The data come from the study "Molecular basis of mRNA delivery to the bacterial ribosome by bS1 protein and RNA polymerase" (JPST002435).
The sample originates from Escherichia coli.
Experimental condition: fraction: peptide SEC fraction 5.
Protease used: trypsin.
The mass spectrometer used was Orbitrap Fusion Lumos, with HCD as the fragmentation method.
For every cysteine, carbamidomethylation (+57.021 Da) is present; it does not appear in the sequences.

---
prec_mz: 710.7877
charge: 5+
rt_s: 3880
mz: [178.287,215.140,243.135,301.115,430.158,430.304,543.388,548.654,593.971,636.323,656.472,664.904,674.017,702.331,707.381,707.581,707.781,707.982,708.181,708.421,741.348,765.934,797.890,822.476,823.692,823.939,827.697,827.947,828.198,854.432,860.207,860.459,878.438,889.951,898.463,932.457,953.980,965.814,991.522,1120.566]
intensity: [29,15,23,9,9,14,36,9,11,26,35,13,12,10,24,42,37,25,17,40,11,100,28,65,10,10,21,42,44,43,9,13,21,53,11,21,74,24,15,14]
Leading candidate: LEMYLHEAQTHQLLAQLDSGKLDCVILALVK, highly likely
Chemical formula: C158H261N41O47S2; Intensity explained: 70%; Cleavages seen: 13 of 30; Source protein: Hydrogen peroxide-inducible genes activator (oxyR, P0ACQ6); Order not shown by the fragments: L1-E2, M3-Q12, G20-C24, A28-K31
Labelled peaks: y4 430.30, y5 +L 543.39, y6 +I 656.47, y12++ 664.90, y13++ +S 708.42, y14++ +D 765.93, y15++ +L 822.48, y15+++ 548.65, b2 +LE 243.14, b12++ 741.35, b13++ +L 797.89, b14++ +L 854.43, b15++ +A 889.95, b16++ +Q 953.98, b16+++ 636.32, b17+++ +L 674.02, b24+++ 932.46, a2 215.14, prec-NH3^5 707.38, prec-NH3^5 isotope 707.58, prec-NH3^5 2nd isotope 707.78, prec-NH3^5 3rd isotope 707.98